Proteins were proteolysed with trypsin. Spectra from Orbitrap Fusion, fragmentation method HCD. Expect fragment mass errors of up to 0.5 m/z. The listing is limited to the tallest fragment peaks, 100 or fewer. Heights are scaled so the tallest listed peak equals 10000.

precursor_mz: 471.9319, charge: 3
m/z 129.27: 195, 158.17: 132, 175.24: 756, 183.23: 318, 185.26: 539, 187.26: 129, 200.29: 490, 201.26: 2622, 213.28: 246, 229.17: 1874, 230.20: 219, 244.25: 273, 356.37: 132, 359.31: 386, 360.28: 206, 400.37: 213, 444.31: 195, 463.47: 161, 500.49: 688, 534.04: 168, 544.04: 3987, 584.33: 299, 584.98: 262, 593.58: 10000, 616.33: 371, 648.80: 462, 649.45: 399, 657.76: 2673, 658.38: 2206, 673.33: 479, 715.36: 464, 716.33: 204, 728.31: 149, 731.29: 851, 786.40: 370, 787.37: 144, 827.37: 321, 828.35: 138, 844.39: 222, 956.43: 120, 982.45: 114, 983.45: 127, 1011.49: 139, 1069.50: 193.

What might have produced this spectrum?
VEVSGRLGGAEIAR
Confidence: 99%

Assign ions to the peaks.
* 175.24 = y1
* 201.26 = a2
* 229.17 = b2
* 359.31 = y3
* 500.49 = y10++
* 544.04 = y11++
* 584.33 = y12-H2O++
* 593.58 = y12++
* 616.33 = y6
* 657.76 = y13++
* 673.33 = y7
* 786.40 = y8
* 787.37 = y8 isotope

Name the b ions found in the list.
b2.

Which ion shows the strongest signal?
The peak at m/z 593.58 is assigned to y12++, which represents the last 12 residues (VSGRLGGAEIAR), charge 2+.

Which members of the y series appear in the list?
y1, y3, y6, y7, y8, y10, y11, y12 and y13.